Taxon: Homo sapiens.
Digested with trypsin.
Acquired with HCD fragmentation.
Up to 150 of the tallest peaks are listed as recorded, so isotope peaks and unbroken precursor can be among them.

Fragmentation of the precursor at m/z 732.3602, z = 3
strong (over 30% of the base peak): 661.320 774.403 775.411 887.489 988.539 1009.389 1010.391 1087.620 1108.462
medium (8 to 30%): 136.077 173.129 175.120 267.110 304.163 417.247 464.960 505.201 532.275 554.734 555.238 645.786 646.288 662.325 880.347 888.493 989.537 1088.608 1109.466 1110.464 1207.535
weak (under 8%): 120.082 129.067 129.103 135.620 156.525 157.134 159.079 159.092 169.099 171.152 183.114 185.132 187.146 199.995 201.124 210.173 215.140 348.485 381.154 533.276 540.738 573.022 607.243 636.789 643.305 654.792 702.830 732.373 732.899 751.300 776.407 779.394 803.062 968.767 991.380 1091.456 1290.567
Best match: EHNPESGEEVVTLLEDLER - 99%
Chemical formula: C92H147N25O37 | Theoretical neutral mass: 2194.0390 Da | Intensity explained: 82% | Bond coverage: 15 of 18 | Observed mass: 2194.059 Da | Stretches of unproven order: E1-H2, P4-E5, S6-G7
Fragment annotation: 173.129 int. VT-CO | 175.120 y1 | 183.114 int. VT-H2O | 187.146 int. TL-CO | 201.124 int. VT | 215.140 int. TL | 267.110 b2 | 304.163 y2 | 381.154 b3 | 417.247 y3 | 505.201 b9^2+ | 532.275 y4 | 533.276 y4 13C | 554.734 b10^2+ | 555.238 b10^2+ 13C | 607.243 b5 | 643.305 y5-H2O | 645.786 b12-H2O^2+ | 646.288 b12-H2O^2+ 13C | 654.792 b12^2+ | 661.320 y5 | 662.325 y5 13C | 751.300 b7 | 774.403 y6 | 775.411 y6 13C | 880.347 b8 | 887.489 y7 | 888.493 y7 13C | 988.539 y8 | 989.537 y8 13C | 991.380 b9-H2O | 1009.389 b9 | 1010.391 b9 13C | 1108.462 b10 | 1109.466 b10 13C | 1110.464 b10 13C2 | 1207.535 b11 | 1290.567 b12-H2O